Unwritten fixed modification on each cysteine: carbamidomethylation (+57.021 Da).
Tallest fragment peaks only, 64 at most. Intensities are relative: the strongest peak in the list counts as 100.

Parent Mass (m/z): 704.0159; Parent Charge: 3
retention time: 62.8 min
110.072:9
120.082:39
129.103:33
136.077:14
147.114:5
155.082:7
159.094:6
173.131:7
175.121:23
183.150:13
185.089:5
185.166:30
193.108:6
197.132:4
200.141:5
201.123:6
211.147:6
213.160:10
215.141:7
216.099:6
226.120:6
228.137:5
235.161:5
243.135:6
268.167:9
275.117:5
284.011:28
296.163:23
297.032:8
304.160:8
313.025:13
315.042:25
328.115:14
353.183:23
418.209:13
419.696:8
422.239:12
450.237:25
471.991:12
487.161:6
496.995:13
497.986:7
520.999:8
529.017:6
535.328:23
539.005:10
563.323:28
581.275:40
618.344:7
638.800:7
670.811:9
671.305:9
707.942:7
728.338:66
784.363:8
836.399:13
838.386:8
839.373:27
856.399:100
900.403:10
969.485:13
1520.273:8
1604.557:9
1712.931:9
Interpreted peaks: 175.121 y1 +R; 304.160 y2 +E; 418.209 y3 +N; 581.275 y4 +Y; 728.338 y5 +F; 856.399 y6 +Q; 969.485 y7 +L; 296.163 b3 +(pyro)-QLA; 353.183 b4 +G; 450.237 b5 +P; 563.323 b6 +L; 838.386 y6-H2O; 839.373 y6-NH3; 419.696 y6-H2O^2; 197.132 a2; 268.167 a3; 422.239 a5; 535.328 a6; 155.082 int GP; 183.150 int PL-CO; 211.147 int PL; 215.141 int TL; 216.099 int NT; 226.120 int AGP; 120.082 immonium F; 136.077 immonium Y
Leading candidate: (pyro)-QLAGPLFSENTLQFYNER
Conf.: confident
PTMs: cyclisation to pyroglutamate on the N-terminus
Formula: C96H140N24O30
Calculated monoisotopic mass: 2109.0167 Da
Error: +4.3 ppm
Source protein: Mediator of RNA polymerase II transcription subunit 24 (MED24, O75448)
Position in protein: 645-662
Precursor neutral mass: 2109.026 Da
Order not fixed by the main ion series: Q1-A3, F7-T11

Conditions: Species sampled: Homo sapiens. Protein cleavage by trypsin. Fragmentation technique: HCD.